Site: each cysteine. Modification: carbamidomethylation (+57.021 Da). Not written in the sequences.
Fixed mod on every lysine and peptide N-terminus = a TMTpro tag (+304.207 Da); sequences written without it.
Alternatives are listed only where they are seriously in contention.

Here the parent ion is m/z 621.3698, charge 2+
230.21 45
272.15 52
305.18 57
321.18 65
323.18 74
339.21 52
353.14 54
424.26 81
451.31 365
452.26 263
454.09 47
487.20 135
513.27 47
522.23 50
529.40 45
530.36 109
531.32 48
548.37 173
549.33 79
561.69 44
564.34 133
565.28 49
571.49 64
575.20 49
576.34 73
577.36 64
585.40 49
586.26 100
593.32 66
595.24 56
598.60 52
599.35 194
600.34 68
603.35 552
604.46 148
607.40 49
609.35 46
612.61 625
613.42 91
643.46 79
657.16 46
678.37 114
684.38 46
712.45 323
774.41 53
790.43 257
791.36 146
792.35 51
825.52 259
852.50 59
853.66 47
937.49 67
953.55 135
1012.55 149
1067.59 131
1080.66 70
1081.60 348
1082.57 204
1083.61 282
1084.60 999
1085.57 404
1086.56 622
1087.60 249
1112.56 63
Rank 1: FFILQNR (0.99)
PTMs: only the fixed ones | Formula: C53[13C]7H93N13[15N]2O13 | Monoisotopic mass: 1240.7253 Da | Precursor mass error: -0.2 ppm | Intensity explained: 30% | Cleavages seen: 6 of 6 | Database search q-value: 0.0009 | From protein: Zinc finger C3H1 domain-containing protein (ZFC3H1, O60293) | Organism: Homo sapiens | Neutral mass: 1240.725 Da
Annotation:
- y4+, 530.36
- y5+ +I, 643.46
- y6+ +F, 790.43
- b1+ +F, 452.26
- b2+ +F, 599.35
- b3+ +I, 712.45
- b4+ +L, 825.52
- b5+ +Q, 953.55
- b6+ +N, 1067.59
- y2-NH3+, 272.15
- y4-NH3+, 513.27
- a1+, 424.26
- a2+, 571.49
- a3+, 684.38
- p-H2O++, 612.61
- y4+ isotope, 531.32
- b2+ isotope, 600.34
- y6+ isotope, 791.36

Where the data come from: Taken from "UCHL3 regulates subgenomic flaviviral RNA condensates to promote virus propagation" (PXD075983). Material from Homo sapiens was analysed. The sample: strain: HEK293; material: streptavidin pulldown of cell lysate; extract: biotinylated proteins (BASU proximity labelling, streptavidin enrichment); mixed conditions: ZIKV sfRNA-BoxB or control RNA motif, Zika virus or mock infection. Digest: trypsin. The spectra come from Q Exactive HF, and fragmentation was by CID. Low-resolution MS/MS; allow 0.5 m/z on fragment masses.